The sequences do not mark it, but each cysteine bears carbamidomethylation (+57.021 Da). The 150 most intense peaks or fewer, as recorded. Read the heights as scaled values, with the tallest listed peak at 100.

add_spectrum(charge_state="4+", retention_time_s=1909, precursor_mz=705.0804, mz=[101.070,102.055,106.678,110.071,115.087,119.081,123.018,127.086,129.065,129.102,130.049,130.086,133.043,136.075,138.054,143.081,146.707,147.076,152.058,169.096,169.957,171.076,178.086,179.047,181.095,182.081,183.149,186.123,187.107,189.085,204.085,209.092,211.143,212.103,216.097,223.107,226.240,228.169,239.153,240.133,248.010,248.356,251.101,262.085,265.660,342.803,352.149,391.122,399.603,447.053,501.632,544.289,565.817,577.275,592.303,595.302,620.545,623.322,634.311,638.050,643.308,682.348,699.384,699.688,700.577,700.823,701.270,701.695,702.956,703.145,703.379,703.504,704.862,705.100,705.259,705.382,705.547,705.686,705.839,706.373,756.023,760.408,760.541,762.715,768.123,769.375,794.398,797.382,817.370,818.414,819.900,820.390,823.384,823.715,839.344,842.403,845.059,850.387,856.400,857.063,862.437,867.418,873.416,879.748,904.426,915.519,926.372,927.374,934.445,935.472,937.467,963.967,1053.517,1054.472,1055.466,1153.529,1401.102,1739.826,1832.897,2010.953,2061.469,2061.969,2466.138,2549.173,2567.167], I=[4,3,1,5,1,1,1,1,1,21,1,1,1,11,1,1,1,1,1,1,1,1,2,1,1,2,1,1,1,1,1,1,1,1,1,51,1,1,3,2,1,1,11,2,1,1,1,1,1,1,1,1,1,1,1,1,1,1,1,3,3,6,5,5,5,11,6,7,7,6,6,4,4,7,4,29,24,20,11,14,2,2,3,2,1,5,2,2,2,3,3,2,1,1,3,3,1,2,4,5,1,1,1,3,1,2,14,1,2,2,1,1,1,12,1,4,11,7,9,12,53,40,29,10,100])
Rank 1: SYTCEATHKTSTSPIVKSFNRNEC
Certainty: 99%
Other possibilities: none
Molecular formula: C117H185N35O42S2
Theoretical neutral mass: 2816.2858 Da
Precursor mass error: +2.4 ppm
Bonds covered: 13 of 23
Measured neutral mass: 2816.292 Da
Order not shown by the fragments: S1-Y2, E5-A6, T7-H8, S11-S13, P14-I15, F19-E23
Marked peaks: 179.047 -> y1 | 839.344 -> y6 | 926.372 -> y7 | 1054.472 -> y8 | 1153.529 -> y9 | 577.275 -> y9^2 | 682.348 -> y11^2 | 819.900 -> y14^2 | 1739.826 -> y15 | 623.322 -> y16^3 | 1053.517 -> y18^2 | 769.375 -> y20^3 | 2466.138 -> y21 | 2567.167 -> y22 | 856.400 -> y22^3 | 251.101 -> b2 | 352.149 -> b3 | 2549.173 -> y22-H2O | 873.416 -> b16-H2O^2 | 937.467 -> b17-H2O^2 | 223.107 -> a2 | 700.577 -> p-H2O^4 | 700.823 -> p-NH3^4 | 171.076 -> int(TS-H2O) | 183.149 -> int(PI-CO) | 189.085 -> int(TS) | 211.143 -> int(PI) | 228.169 -> int(VK) | 262.085 -> int(TC) | 102.055 -> imm E | 110.071 -> imm H | 133.043 -> imm C(cam) | 136.075 -> imm Y | 927.374 -> y7 isotope | 1055.466 -> y8 isotope

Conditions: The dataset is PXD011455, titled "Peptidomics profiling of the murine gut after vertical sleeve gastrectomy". Sample: Mus musculus. Experimental condition: extract: 80% acetonitrile supernatant, HLB solid phase extraction, reduced and alkylated peptides. The samples were not digested with a protease. Mass spectrometer used: Q Exactive.